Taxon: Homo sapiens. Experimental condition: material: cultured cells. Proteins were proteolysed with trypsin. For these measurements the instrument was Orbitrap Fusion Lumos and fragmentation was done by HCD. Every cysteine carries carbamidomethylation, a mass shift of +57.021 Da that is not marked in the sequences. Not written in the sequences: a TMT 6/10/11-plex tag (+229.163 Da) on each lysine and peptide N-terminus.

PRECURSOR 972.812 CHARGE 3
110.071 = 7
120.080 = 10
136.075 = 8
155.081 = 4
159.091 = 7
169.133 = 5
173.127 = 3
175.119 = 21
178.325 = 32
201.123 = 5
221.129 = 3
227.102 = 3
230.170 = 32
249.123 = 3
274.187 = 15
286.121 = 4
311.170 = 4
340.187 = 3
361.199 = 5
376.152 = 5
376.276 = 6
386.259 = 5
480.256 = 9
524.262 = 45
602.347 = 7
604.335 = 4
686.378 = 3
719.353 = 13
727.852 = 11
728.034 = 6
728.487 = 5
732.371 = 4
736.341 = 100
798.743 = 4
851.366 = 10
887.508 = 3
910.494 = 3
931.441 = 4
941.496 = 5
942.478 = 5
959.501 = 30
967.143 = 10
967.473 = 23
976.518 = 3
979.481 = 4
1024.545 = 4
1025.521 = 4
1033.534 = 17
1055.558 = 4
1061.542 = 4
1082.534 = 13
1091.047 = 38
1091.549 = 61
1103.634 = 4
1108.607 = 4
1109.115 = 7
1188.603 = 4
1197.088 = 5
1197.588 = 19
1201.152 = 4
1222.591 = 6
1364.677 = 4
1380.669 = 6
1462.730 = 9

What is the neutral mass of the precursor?
M = (m/z − 1.00728) × 3 = 2915.414 Da.

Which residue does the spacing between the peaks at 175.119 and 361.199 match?
The match is tryptophan (W): gap 186.080, residue mass 186.079.

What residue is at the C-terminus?
R, that is, arginine.

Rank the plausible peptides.
1. TRDELDQFLDKMDDPDYWR: firm

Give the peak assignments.
736.341 y5, 1091.549 b14(2+) M+1, 524.262 y3, 1091.047 b14(2+), 230.170 intact tag, 959.501 b6, 967.473 parent-NH3(3+) M+1, 175.119 y1, 1033.534 b13(2+), 1082.534 b14-NH3(2+), 727.852 y9(2+), 851.366 y6, 967.143 parent-NH3(3+), 120.080 imm(F), 1462.730 b10, 480.256 b6(2+), 136.075 imm(Y), 159.091 imm(W), 602.347 b3, 942.478 b6-NH3, 376.152 internal PDY, 941.496 b6-H2O, 1197.088 b16(2+), 361.199 y2, 979.481 y13(2+), 604.335 internal DKM, 910.494 b11(2+)

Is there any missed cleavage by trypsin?
Missed after R2 and K11; count 2.

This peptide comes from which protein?
Ribosome biogenesis protein BOP1 (BOP1, Q14137), residues 165 to 183.